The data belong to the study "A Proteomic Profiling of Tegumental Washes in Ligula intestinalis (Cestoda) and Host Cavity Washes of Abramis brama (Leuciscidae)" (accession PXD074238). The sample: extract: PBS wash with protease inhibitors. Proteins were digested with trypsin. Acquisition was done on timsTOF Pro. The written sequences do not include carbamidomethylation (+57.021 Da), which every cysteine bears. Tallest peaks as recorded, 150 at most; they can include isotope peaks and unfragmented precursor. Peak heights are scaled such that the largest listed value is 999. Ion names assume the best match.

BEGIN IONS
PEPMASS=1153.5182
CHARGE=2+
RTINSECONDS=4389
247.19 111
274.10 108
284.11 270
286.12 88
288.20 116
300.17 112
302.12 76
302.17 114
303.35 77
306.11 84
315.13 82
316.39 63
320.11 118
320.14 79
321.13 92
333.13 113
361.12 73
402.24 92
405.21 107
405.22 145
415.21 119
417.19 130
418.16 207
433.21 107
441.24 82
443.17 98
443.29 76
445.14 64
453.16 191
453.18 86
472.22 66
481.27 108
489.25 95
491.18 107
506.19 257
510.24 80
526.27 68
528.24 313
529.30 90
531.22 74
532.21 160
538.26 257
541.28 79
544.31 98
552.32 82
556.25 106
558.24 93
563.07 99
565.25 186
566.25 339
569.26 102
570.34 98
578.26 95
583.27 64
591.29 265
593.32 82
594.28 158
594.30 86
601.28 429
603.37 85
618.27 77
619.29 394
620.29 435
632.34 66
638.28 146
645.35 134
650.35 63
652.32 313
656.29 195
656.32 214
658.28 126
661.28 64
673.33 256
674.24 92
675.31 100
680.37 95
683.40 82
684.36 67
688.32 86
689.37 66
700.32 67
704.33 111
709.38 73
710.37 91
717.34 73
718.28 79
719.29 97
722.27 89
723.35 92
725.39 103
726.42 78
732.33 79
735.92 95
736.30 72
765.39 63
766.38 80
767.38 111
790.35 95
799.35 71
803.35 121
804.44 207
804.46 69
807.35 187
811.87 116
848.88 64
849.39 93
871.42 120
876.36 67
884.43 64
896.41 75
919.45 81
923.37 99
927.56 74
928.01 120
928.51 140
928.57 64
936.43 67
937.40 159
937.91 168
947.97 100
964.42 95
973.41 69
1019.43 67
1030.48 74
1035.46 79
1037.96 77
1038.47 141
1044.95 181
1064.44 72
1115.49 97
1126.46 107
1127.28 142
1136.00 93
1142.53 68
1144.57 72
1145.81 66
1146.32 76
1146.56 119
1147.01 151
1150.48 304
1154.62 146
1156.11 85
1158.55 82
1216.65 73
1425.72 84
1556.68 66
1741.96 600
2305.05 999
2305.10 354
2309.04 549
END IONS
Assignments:
m/z 302.12: b3-H2O
m/z 415.21: b4-H2O
m/z 433.21: b4
m/z 591.29: a5
m/z 601.28: b5-H2O
m/z 619.29: b5
m/z 632.34: y5-H2O
m/z 650.35: y5
m/z 732.33: b6-H2O
m/z 765.39: y6
m/z 807.35: b7
m/z 896.41: y7
m/z 937.40: y15++
m/z 1035.46: b9
m/z 1150.48: b10
m/z 1556.68: y13
Best candidate: MTSLWMGDLDPYMDENFIK, probability 60%
Precursor neutral mass: 2305.022 Da